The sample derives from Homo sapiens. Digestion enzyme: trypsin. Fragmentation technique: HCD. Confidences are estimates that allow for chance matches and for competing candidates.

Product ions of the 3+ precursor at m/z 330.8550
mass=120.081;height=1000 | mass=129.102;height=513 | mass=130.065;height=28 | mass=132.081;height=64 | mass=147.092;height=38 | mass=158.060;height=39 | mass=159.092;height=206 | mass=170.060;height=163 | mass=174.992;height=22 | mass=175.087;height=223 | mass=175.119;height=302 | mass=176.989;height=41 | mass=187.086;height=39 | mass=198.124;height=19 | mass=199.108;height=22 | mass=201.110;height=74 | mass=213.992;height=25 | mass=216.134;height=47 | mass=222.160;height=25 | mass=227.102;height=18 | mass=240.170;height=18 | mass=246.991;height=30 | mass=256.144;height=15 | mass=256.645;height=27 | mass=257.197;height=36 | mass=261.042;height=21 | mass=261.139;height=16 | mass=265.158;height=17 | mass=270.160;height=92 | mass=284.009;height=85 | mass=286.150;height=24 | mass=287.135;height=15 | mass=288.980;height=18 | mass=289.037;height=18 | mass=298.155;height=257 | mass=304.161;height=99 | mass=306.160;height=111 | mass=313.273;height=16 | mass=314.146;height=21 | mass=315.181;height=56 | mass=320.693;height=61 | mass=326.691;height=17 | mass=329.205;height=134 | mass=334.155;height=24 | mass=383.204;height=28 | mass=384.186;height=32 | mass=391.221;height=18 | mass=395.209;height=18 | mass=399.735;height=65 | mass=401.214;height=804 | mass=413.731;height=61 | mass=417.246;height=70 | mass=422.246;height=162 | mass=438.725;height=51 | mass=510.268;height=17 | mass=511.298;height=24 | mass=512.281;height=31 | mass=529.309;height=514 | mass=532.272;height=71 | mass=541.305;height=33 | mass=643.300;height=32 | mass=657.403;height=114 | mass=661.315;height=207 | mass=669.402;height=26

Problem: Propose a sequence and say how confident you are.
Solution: FWKKPER
Confidence: 99%

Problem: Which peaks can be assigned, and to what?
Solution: 120.081 (immonium F) | 159.092 (immonium W) | 175.119 (y1) | 199.108 (PE-CO internal) | 201.110 (y3 2+) | 227.102 (PE internal) | 256.645 (y4-NH3 2+) | 257.197 (KK internal) | 265.158 (y4 2+) | 286.150 (y2-H2O) | 287.135 (y2-NH3) | 304.161 (y2) | 306.160 (a2) | 315.181 (WK internal) | 320.693 (y5-NH3 2+) | 329.205 (y5 2+) | 334.155 (b2) | 383.204 (y3-H2O) | 384.186 (y3-NH3) | 401.214 (y3) | 413.731 (y6-NH3 2+) | 422.246 (y6 2+) | 511.298 (y4-H2O) | 512.281 (y4-NH3) | 529.309 (y4) | 657.403 (y5)

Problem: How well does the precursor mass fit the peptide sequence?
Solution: Error -1.5 ppm vs. calculated m/z 330.8555.

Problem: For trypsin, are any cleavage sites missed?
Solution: 1 altogether: after K3.

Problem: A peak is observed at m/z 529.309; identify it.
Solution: It is y4 at m/z 529.309: the last 4 residues (KPER), charge 1+.

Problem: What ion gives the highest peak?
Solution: The m/z 120.081 peak is immonium F, meaning the immonium ion of phenylalanine.